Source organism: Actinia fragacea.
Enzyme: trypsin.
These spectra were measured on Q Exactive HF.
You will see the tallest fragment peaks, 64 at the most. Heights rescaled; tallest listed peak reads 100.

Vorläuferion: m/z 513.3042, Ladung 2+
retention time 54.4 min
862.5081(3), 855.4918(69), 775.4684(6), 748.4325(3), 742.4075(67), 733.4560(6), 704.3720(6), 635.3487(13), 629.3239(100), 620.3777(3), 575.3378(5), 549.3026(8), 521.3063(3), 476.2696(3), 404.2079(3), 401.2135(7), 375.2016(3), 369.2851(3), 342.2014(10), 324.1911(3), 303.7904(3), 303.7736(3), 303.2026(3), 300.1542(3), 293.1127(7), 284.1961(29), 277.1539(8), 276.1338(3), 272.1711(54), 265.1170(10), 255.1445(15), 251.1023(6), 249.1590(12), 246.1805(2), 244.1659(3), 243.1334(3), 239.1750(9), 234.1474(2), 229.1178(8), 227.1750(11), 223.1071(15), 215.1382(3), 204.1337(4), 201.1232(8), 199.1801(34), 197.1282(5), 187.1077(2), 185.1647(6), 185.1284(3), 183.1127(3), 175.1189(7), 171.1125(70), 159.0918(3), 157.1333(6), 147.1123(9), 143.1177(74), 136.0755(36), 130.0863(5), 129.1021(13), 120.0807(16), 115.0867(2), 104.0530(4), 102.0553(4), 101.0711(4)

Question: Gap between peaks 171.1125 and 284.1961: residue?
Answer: Spacing 113.0836 -> leucine or isoleucine (L/I), residue mass 113.0841.

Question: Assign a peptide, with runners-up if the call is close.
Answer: AVLLDLEPR - confident, 99%

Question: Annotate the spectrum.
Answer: 102.06 immonium E, 143.12 a2, 171.11 b2, 175.12 y1, 199.18 int LL-28, 201.12 int LD-28, 215.14 int LE-28, 227.18 int LL, 229.12 int LD, 243.13 int LE, 255.14 y2-17, 272.17 y2, 284.20 b3, 342.20 int LLD, 401.21 y3, 629.32 y5, 742.41 y6, 855.49 y7

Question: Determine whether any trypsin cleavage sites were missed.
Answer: No missed sites.